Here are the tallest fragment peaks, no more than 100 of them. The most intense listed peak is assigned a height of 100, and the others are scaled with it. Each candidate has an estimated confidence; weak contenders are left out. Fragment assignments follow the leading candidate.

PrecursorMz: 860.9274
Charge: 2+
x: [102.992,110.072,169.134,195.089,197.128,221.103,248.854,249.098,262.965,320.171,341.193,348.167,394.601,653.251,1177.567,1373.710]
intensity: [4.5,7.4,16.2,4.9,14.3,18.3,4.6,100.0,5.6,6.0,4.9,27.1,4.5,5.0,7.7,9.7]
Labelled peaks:
341.193	y(3)
1177.567	y(10)
249.098	b(2)
348.167	b(3)
221.103	a(2)
320.171	a(3)
169.134	internal-VP-CO
195.089	internal-GH
197.128	internal-VP
110.072	imm H
Assignment: (pyro)-QHVPVYVTENMVGHK
ID confidence: good, 90%
Theoretical neutral mass: 1719.8403 Da
Mass error: -0.0 ppm
Share of listed intensity explained: 86%
Backbone bonds with an ion: 4 of 14
Protein: Small ribosomal subunit protein uS19 (rpsS, Q0K623)
Organism: Cupriavidus necator
Residues the ladder does not order: Q1-H2, P4-V5, Y6-V12, G13-K15

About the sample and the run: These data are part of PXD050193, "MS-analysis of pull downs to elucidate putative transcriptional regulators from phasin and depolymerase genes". The sample originates from Cupriavidus necator H16. Sample conditions: strain: Re2058/pCB113 (derived from H16); material: promoter pull-down eluate from crude protein extract; medium: mineral salts medium with canola oil and urea; treatment: promoter DNA pull-down. The enzyme used for digestion was trypsin. Recorded on Q Exactive HF. These are deconvoluted peaks, so an ion of higher charge, the precursor included, can appear at its 1+ m/z.